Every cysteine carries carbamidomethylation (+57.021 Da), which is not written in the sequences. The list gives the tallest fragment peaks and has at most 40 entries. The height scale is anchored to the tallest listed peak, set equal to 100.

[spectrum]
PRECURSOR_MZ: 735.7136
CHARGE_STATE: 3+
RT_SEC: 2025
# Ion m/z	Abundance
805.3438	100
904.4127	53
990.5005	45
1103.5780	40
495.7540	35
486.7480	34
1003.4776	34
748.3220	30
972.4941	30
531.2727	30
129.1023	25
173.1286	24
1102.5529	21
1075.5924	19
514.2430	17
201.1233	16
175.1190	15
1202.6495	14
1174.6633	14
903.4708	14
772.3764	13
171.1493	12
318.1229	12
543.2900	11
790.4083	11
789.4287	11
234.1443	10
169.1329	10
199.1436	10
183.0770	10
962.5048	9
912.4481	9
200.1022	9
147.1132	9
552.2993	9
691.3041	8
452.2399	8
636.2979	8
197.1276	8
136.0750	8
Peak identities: y1 +R at 175.1190, y4 +PVC at 531.2727, y5 +C at 691.3041, y6 +G at 748.3220, y7 +G at 805.3438, y8 +V at 904.4127, y9 +V at 1003.4776, y10 +V at 1102.5529, b2 +TV at 201.1233, b7 at 789.4287, b8 +N at 903.4708, b8++ at 452.2399, b9 +S at 990.5005, b9++ at 495.7540, b10 +I at 1103.5780, b10++ at 552.2993, b11 +V at 1202.6495, y2-NH3 at 318.1229, y4-NH3 at 514.2430, b9-H2O at 972.4941, b9-H2O++ at 486.7480, b10-H2O++ at 543.2900, a2 at 173.1286, a9 at 962.5048, a10 at 1075.5924, a11 at 1174.6633, internal PV-CO at 169.1329, internal VV-CO at 171.1493, internal PV at 197.1276, internal VV at 199.1436, Y immonium at 136.0750
Candidates, best first:
#1 TVTRYPANSIVVVGGCPVCR | near certain
Calculated monoisotopic mass: 2204.1194 Da; Error: -0.2 ppm; Share of listed intensity explained: 87%; Bond coverage: 12 of 19; Order taken from the database: T1-V2, T3-A7, P17-C19

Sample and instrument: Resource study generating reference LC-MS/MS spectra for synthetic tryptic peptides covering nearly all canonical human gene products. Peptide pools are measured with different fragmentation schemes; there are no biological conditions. Sample conditions: run type: standard. MS/MS fragmentation: HCD. These are synthetic peptides, not a digest.